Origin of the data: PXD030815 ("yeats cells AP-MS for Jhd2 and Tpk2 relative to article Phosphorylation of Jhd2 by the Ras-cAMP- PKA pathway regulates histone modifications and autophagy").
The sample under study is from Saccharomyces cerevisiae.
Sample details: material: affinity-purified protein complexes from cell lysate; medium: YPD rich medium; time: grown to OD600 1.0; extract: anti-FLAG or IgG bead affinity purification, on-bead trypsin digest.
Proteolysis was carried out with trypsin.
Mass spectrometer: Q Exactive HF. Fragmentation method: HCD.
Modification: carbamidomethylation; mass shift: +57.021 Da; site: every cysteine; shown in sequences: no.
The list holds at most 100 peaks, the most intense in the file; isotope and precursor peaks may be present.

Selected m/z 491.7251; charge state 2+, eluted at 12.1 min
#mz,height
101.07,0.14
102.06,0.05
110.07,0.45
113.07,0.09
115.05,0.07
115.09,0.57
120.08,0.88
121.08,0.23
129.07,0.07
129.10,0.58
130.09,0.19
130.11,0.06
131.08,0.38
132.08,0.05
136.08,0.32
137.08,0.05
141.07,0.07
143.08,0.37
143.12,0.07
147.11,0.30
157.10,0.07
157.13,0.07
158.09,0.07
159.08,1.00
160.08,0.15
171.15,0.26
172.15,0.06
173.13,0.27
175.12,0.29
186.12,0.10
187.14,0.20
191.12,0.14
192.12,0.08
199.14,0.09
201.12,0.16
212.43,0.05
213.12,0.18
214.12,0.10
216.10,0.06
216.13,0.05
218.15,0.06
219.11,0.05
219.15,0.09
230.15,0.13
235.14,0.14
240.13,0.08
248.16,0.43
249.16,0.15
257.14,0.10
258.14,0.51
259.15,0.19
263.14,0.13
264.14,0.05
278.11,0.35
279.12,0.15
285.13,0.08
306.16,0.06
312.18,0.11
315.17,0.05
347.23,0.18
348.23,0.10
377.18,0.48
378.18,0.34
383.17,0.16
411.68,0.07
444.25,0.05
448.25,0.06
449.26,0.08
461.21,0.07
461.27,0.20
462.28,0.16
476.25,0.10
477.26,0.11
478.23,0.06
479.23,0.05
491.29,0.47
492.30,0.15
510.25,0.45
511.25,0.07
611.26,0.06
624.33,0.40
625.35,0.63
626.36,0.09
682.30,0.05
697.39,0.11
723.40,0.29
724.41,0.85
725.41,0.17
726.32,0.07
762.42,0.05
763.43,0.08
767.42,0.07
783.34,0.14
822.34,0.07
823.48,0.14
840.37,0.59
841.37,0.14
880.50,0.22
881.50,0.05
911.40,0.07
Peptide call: AAGGTDGFMR (high)
Molecular formula: C40H63N13O14S | Precursor error: +1.9 ppm | Backbone bonds with an ion: 7 of 9 | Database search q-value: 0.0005 | Protein: Actin-related protein 2/3 complex subunit 1 (ARC40, P38328) | Residues: 169-178 | Taxon: Saccharomyces cerevisiae | Specificity: one end was not made by the enzyme | Stretches of unproven order: T5-D6, G7-F8
What each peak is: 115.09 -> a2+, 120.08 -> immonium F, 121.08 -> immonium F iso1, 143.08 -> b2+, 158.09 -> y1-NH3+, 175.12 -> y1+, 216.10 -> internal GGT, 306.16 -> y2+, 383.17 -> y7-H2O++, 411.68 -> y8-H2O++, 510.25 -> y4+, 511.25 -> y4+ iso1, 726.32 -> y6+, 783.34 -> y7+, 840.37 -> y8+, 841.37 -> y8+ iso1, 911.40 -> y9+